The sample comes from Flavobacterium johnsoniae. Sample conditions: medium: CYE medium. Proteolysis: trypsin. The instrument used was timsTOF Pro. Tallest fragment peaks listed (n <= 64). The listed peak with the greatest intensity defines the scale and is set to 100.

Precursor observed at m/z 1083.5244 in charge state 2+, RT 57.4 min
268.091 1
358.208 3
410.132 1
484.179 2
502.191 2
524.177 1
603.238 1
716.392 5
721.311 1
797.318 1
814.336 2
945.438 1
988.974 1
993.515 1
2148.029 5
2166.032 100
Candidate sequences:
* GGSDGQTTQIDLNYGTSLGKPG: probable
Modifications: none | Explained intensity: 92% | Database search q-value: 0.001 | Protein match: Iron complex outermembrane recepter protein (SAMN05444388_101451, A0A1M5GK54) | Neutral mass: 2165.034 Da
What each peak is:
268.091 1 unknown
358.208 3 y4
410.132 1 unknown
484.179 2 b6-H2O
502.191 2 b6
524.177 1 unknown
603.238 1 b7
716.392 5 y8
721.311 1 unknown
797.318 1 unknown
814.336 2 b9-H2O
945.438 1 b10
988.974 1 b20-NH3²⁺
993.515 1 y10
2148.029 5 unknown
2166.032 100 precursor